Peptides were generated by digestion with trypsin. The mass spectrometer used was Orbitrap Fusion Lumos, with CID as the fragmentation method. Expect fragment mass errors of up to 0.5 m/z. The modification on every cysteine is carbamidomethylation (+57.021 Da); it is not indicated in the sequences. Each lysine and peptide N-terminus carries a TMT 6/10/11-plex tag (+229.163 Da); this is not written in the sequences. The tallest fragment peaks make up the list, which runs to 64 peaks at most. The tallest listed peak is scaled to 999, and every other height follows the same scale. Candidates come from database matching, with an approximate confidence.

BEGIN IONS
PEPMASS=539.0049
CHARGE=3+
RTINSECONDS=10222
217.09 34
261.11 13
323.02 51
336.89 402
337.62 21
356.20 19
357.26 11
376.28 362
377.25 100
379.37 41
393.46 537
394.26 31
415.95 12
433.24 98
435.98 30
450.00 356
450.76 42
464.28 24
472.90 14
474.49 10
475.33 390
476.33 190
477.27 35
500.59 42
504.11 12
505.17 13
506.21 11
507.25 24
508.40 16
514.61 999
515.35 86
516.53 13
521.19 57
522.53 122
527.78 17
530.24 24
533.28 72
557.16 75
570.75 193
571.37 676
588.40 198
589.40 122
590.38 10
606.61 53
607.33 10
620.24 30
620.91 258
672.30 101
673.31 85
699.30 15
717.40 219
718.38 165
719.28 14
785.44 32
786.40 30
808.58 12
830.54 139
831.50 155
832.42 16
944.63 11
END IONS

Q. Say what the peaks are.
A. y1 = 376.28, y2 = 475.33, y3 = 588.40, y4 = 717.40, y5 = 830.54, b2 = 464.28, b4 = 672.30, b4^2 = 336.89, b5 = 785.44, b5^2 = 393.46, b6^2 = 450.00, b7^2 = 514.61, b8^2 = 570.75, a3 = 507.25, y1 isotope = 377.25

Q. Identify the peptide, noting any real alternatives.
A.
1. SFAHILELVK 0.99

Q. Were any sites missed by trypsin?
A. Zero.

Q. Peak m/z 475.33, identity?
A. m/z 475.33 is assigned as y2, that is, the last 2 residues (VK), charge 1+.

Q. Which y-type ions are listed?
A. y1, y2, y3, y4 and y5.

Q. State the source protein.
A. Jerky protein homolog (JRK, O75564), residues 414 to 423.